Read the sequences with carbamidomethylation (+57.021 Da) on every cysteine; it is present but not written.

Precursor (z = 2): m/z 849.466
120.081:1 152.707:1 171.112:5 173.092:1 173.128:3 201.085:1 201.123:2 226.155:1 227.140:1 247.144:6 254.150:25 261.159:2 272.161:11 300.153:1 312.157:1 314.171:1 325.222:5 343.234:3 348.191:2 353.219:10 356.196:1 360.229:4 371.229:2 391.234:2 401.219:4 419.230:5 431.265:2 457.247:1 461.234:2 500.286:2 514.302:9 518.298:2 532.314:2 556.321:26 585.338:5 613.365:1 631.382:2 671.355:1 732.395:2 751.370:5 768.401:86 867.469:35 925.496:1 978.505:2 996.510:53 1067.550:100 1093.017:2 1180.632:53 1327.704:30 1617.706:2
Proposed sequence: VATVFLAEVPDVAGGPR [high]
Mods: none
Calculated mass: 1696.9148 Da
Intensity explained: 92%
Source protein: Hemolin (LOC113504177, A0A7E5WPS0)
Protein positions: 129-145
Taxon: Trichoplusia ni
Order not shown by the fragments: V1-A2, P10-D11, V12-R17
Explained peaks:
immonium F: 120.081
b2+: 171.112
internal AT: 173.092
internal TV-CO: 173.128
internal TV: 201.123
internal VF: 247.144
b3-H2O+: 254.150
internal FL: 261.159
b3+: 272.161
internal AEV: 300.153
internal VPD: 312.157
internal LAE: 314.171
a4+: 343.234
internal TVF: 348.191
b4-H2O+: 353.219
internal VFL: 360.229
b4+: 371.229
internal ATVF: 419.230
internal VFLA: 431.265
b5-H2O+: 500.286
b5+: 518.298
y6+: 556.321
b6-H2O+: 613.365
b6+: 631.382
y8-NH3+: 751.370
y8+: 768.401
y9+: 867.469
y10-H2O+: 978.505
y10+: 996.510
y11+: 1067.550
y12+: 1180.632
y13+: 1327.704

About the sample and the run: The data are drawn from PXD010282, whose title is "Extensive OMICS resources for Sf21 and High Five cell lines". The study's record names Spodoptera frugiperda and Trichoplusia ni. Experimental condition: strain: High Five; material: cells; extract: tryptic peptides, high pH reversed-phase prefractionated; method: MaxQuant Andromeda peak list, HCD FTMS. The protein sample was treated with trypsin for digestion. Processing: isotope clusters collapsed and converted to charge 1; other peaks left as measured.